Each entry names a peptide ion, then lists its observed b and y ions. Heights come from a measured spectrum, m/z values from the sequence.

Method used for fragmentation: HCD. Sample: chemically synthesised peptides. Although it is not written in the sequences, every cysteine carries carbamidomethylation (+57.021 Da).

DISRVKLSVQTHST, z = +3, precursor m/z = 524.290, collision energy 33
    [120.066, 414] y1
    [207.098, 642] y2
    [229.118, 414] b2
    [236.629, 14] b4++
    [287.135, 43] y5++
    [316.150, 29] b3
    [336.669, 86] y6++
    [344.156, 485] y3
    [350.211, 71] b6++
    [380.185, 14] y7++
    [406.753, 999] b7++
    [445.204, 357] y4
    [450.269, 314] b8++
    [472.251, 200] b4
    [499.803, 86] b9++
    [500.775, 43] y9++
    [563.833, 71] b10++
    [571.320, 271] b5
    [573.263, 471] y5
    [614.356, 171] b11++
    [628.359, 29] y11++
    [671.875, 742] y12++
    [682.886, 728] b12++
    [699.415, 942] b6
    [726.402, 86] b13++
    [759.363, 628] y7
    [812.499, 143] b7
    [872.447, 143] y8
    [899.531, 57] b8
    [998.599, 29] b9
    [1126.658, 14] b10
    [1227.706, 14] b11

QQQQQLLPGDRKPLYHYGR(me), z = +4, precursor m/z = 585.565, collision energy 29
    [257.124, 90] b2
    [273.643, 30] y4++
    [385.183, 40] b3
    [409.219, 30] y3
    [491.597, 460] y12+++
    [529.291, 150] y13+++
    [546.278, 40] y4
    [566.986, 50] y14+++
    [602.341, 40] y9++
    [609.672, 30] y15+++
    [641.300, 70] b5
    [652.359, 20] y16+++
    [688.365, 30] y11++
    [695.045, 20] y17+++
    [709.342, 20] y5
    [736.891, 999] y12++
    [754.384, 50] b6
    [793.434, 100] y13++
    [849.976, 40] y14++

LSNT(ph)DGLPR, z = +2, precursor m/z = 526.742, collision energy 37
    [175.119, 340] y1
    [201.123, 130] b2
    [272.172, 599] y2
    [315.166, 20] b3
    [385.256, 60] y3
    [442.277, 999] y4
    [557.304, 410] y5
    [852.361, 80] y7
    [939.393, 90] y8

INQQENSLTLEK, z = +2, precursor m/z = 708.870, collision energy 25
    [147.113, 280] y1
    [228.134, 659] b2
    [276.155, 390] y2
    [356.193, 460] b3
    [389.239, 380] y3
    [484.251, 210] b4
    [490.287, 619] y4
    [531.277, 30] y9++
    [595.307, 899] y10++
    [603.371, 200] y5
    [613.294, 140] b5
    [652.328, 759] y11++
    [690.403, 290] y6
    [727.337, 50] b6
    [804.446, 629] y7
    [814.369, 50] b7
    [927.453, 50] b8
    [933.489, 999] y8
    [1028.501, 50] b9
    [1061.547, 979] y9
    [1141.585, 30] b10
    [1189.606, 559] y10
    [1270.627, 60] b11
    [1303.649, 100] y11

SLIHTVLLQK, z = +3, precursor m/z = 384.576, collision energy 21
    [147.113, 40] y1
    [201.123, 180] b2
    [251.173, 20] y4++
    [275.171, 40] y2
    [326.195, 10] b6++
    [388.255, 100] y3
    [419.761, 290] y7++
    [451.266, 30] b4
    [476.303, 999] y8++
    [501.340, 140] y4
    [532.845, 170] y9++
    [552.314, 30] b5
    [600.408, 40] y5
    [651.382, 30] b6
    [701.456, 270] y6
    [764.466, 20] b7
    [838.515, 20] y7

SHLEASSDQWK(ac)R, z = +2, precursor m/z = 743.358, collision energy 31
    [175.119, 90] y1
    [225.098, 999] b2
    [338.182, 370] b3
    [345.224, 50] y2
    [467.225, 110] b4
    [538.262, 70] b5
    [659.362, 170] y4
    [699.842, 80] y11++
    [774.389, 30] y5
    [861.421, 80] y6
    [948.453, 210] y7
    [1019.490, 300] y8
    [1148.533, 400] y9
    [1261.617, 450] y10